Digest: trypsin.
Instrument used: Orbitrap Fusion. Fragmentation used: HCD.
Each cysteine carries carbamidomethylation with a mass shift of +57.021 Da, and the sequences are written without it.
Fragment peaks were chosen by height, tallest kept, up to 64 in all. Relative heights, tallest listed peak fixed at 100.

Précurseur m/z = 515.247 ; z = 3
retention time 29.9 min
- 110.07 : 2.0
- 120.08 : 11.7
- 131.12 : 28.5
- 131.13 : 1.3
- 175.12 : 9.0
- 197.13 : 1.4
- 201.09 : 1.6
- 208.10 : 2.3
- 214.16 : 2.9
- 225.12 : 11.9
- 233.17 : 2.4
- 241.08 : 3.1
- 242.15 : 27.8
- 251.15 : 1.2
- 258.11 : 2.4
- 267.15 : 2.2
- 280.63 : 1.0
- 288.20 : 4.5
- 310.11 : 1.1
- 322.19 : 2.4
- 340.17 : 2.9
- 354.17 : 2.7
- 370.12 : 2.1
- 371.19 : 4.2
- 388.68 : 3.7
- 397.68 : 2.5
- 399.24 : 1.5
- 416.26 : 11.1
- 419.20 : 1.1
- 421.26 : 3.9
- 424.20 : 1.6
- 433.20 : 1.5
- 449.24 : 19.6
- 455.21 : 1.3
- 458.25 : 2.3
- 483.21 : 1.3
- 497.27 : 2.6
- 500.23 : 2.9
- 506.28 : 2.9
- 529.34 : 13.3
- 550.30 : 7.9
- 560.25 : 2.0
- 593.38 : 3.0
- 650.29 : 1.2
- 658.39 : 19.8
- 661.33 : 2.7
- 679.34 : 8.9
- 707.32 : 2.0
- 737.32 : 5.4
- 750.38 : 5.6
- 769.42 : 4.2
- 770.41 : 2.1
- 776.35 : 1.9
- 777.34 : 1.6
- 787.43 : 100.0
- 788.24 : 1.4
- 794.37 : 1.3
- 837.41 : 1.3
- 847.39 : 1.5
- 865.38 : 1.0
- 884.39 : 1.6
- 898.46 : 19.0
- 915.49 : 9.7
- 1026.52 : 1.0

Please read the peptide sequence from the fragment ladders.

In neutral form, the 3+ precursor at m/z 515.247 has a mass of 1542.719 Da.

The y series is read from the C-terminus and starts from water plus a proton (19.018):
y1 175.12: +156.10 = R
y2 322.19: +147.07 = F
y3 421.26: +99.07 = V
y4 550.30: +129.04 = E
y5 679.34: +129.04 = E
y6 750.38: +71.04 = A
y7 837.41: +87.03 = S
Last y ion to whole peptide (MH+): 706.32 = residues left unassigned

From the N-terminus, the b series, with one proton (1.007) as its origin:
b2 251.15: +250.14 = a gap that could be H + L/I
b(n) 560.25: +309.10 = residues left unassigned
b(n) 707.32: +147.07 = F
b(n) 794.37: +87.05 = S

So far the sequence reads <250.14><309.10>FSAEEVFR, with masses in place of the unread parts.

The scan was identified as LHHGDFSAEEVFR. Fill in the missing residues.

LH accounts for the 250.14 gap (calc. 250.143).
HGD accounts for the 309.10 gap (calc. 309.107).
The peptide's calculated mass is 1542.722 Da.

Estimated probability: 99%
Fragment annotation: 120.08 = imm F, 175.12 = y1+, 679.34 = y5+, 550.30 = y4+, 750.38 = y6+, 421.26 = y3+, 388.68 = b7-H2O++, 340.17 = y5++, 661.33 = y5-H2O+, 354.17 = b6++, 397.68 = b7++, 322.19 = y2+, 707.32 = b6+, 560.25 = b5+, 110.07 = imm H, 776.35 = b7-H2O+, 424.20 = b8-H2O++, 847.39 = b8-H2O+, 433.20 = b8++, 794.37 = b7+, 837.41 = y7+, 251.15 = b2+, 310.11 = internal HGD, 419.20 = y7++, 280.63 = b5++, 865.38 = b8+